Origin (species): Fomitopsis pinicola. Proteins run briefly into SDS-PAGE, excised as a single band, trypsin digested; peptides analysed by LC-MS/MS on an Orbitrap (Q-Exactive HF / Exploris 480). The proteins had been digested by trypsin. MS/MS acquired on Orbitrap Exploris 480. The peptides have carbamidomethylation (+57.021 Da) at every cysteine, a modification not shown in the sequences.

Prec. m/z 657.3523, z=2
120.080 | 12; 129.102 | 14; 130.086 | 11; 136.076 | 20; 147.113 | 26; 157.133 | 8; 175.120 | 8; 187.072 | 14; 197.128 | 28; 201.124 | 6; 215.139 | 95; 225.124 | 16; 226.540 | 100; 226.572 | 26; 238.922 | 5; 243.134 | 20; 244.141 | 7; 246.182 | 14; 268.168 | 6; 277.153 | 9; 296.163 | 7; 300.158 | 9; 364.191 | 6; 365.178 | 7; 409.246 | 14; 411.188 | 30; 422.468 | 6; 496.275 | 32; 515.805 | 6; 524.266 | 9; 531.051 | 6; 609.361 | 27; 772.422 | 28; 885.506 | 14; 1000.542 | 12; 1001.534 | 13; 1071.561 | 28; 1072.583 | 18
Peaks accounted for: 129.102 = y1-H2O, 130.086 = y1-NH3, 136.076 = Y immonium, 147.113 = y1, 187.072 = AD internal, 201.124 = LS internal, 215.139 = a2, 225.124 = b2-H2O, 243.134 = b2, 246.182 = y2, 277.153 = LY internal, 296.163 = b3-H2O, 300.158 = LAD internal, 409.246 = y3, 411.188 = b4-H2O, 496.275 = y4, 524.266 = b5-H2O, 609.361 = y5, 772.422 = y6, 885.506 = y7, 1000.542 = y8, 1071.561 = y9
Candidate: ELADLYLSYVK (prob. 0.99)
Modifications: none
Calculated mass: 1312.6915 Da
Share of listed intensity explained: 63%
Cleavages seen: 9 of 10
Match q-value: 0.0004
Observed mass: 1312.690 Da
Order not fixed by the main ion series: E1-L2